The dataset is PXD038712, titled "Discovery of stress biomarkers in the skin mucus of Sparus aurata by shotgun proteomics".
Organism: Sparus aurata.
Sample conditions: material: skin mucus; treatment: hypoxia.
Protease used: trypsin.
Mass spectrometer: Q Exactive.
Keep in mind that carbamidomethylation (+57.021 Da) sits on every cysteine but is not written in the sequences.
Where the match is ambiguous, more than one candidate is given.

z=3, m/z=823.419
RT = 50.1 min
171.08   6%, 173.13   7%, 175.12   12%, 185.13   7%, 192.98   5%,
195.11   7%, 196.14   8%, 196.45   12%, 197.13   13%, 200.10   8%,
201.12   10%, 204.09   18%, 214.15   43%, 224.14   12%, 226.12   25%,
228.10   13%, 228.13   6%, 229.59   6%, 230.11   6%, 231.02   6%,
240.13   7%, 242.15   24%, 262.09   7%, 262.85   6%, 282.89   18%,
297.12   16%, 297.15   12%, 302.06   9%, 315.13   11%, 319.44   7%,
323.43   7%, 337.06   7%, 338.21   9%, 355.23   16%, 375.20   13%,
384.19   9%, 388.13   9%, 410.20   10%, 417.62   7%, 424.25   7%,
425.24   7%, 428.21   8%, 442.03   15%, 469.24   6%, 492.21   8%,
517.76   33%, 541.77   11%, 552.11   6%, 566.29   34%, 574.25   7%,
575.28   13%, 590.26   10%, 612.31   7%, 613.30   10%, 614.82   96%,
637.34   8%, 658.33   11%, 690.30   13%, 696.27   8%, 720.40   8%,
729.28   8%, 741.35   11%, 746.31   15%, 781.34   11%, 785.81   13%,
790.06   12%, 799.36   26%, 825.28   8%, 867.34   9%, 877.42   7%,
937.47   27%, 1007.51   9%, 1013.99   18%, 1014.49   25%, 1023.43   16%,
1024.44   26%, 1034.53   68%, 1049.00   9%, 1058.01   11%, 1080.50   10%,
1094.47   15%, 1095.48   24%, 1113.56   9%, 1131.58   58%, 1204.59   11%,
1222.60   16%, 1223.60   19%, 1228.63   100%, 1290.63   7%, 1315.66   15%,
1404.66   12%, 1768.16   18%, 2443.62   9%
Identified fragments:
| m/z | ion |
|---|---|
| 613.30 | y5 |
| 741.35 | y6 |
| 937.47 | y8 |
| 469.24 | y8^2 |
| 1034.53 | y9 |
| 517.76 | y9^2 |
| 1131.58 | y10 |
| 566.29 | y10^2 |
| 1228.63 | y11 |
| 614.82 | y11^2 |
| 1315.66 | y12 |
| 658.33 | y12^2 |
| 1013.99 | y19^2 |
| 242.15 | b2 |
| 355.23 | b3 |
| 1113.56 | y10-H2O |
| 1049.00 | y20-NH3^2 |
| 224.14 | b2-H2O |
| 338.21 | b3-NH3 |
| 424.25 | b4-H2O |
| 425.24 | b4-NH3 |
| 720.40 | b7-H2O |
| 1007.51 | b10-H2O |
| 1222.60 | b12-H2O |
| 214.15 | a2 |
| 173.13 | internal IS-CO |
| 195.11 | internal PP |
| 197.13 | internal PV |
| 200.10 | internal QA |
| 201.12 | internal IS |
| 226.12 | internal PQ |
| 228.13 | internal VQ |
| 230.11 | internal ATG |
| 297.12 | internal GEQ-H2O |
| 297.15 | internal PQA |
| 315.13 | internal GEQ |
| 384.19 | internal SPQA |
| 410.20 | internal QSPP |
| 1014.49 | y19^2 iso1 |
| 1223.60 | b12-H2O iso1 |
Possible peptides: {"QLISPQATGEQSPPPPVQHEAEK": "90%"}
Modified residues: none; Calculated mass: 2467.2343 Da; Backbone bonds with an ion: 10 of 22; From protein: Plectin b (LOC115567390, A0A671WSJ2); Location: 16-38; Taxon: Sparus aurata